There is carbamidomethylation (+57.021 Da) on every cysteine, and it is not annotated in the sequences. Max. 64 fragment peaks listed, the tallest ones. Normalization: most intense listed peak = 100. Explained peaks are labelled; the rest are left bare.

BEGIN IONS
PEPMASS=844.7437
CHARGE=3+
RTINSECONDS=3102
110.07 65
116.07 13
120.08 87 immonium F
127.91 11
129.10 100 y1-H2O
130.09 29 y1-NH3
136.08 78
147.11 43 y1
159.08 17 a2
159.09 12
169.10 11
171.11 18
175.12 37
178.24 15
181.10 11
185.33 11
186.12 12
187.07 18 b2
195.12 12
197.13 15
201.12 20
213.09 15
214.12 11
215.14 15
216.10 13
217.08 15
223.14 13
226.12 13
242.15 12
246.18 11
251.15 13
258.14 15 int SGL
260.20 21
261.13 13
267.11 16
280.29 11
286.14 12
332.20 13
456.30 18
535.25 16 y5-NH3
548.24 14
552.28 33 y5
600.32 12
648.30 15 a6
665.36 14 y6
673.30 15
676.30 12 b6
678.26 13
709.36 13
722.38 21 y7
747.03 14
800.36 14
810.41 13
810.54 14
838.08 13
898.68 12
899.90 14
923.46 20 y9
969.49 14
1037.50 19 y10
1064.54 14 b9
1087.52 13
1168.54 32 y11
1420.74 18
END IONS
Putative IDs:
#1 ADFDNLKLFNSVMNNSGLGNFSK (prob. 0.90)
Modified residues: none
Formula: C111H170N30O36S
Calculated monoisotopic mass: 2531.2115 Da
Mass error: -0.9 ppm
Matched intensity: 39%
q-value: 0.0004
Observed mass: 2531.209 Da
Order not fixed by the main ion series: A1-D2, F3-L6, K7-F9, N10-V12, N15-S16, G19-S22

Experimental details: Source species: Prevotella intermedia ATCC 25611 = DSM 20706. Sample conditions: strain: ATCC 25611; medium: brain-heart infusion and tryptic soy broth with hemin, vitamin K and cysteine; time: 24 h growth. Enzymatic digestion was performed using trypsin. Instrument: Orbitrap Fusion Lumos.